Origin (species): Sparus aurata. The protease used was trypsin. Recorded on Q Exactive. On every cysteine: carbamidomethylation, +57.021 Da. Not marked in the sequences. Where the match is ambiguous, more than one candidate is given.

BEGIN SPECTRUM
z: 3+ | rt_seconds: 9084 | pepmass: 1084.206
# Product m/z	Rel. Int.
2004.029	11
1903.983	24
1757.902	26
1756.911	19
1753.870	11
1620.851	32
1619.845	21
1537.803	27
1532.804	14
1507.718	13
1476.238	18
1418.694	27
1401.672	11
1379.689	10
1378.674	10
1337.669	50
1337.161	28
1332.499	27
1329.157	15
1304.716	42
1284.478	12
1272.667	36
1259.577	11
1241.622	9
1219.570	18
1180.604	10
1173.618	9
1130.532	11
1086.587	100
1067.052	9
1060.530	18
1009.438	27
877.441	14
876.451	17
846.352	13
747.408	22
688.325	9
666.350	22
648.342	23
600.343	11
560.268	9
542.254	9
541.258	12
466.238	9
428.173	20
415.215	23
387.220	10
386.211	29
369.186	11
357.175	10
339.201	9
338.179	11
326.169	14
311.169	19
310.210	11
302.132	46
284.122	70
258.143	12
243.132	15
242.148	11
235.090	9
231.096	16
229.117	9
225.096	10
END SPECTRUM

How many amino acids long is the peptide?
It contains 27 residues.

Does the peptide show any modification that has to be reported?
No, none.

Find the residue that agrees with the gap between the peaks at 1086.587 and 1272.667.
Peak-to-peak difference 186.080; matches tryptophan (W), residue mass 186.079.

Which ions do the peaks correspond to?
386.211: y3; 600.343: y5; 747.408: y6; 876.451: y7; 1086.587: y9; 1272.667: y10; 1532.804: y12; 1619.845: y13; 1756.911: y14; 1903.983: y15; 1337.161: y22^2+; 1418.694: y23^2+; 1060.530: y26^3+; 302.132: b3; 415.215: b4; 369.186: y3-NH3; 284.122: b3-H2O; 560.268: b5-H2O; 387.220: a4; 225.096: HS internal; 229.117: EV internal; 231.096: TE internal; 243.132: EL internal; 338.179: HSL internal; 357.175: ENI internal; 1337.669: y22^2+ 13C; 1620.851: y13 13C; 1757.902: y14 13C

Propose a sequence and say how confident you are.
* ATELYGQENIEVFHSLFWPLEFTLPNR (confidence 0.90)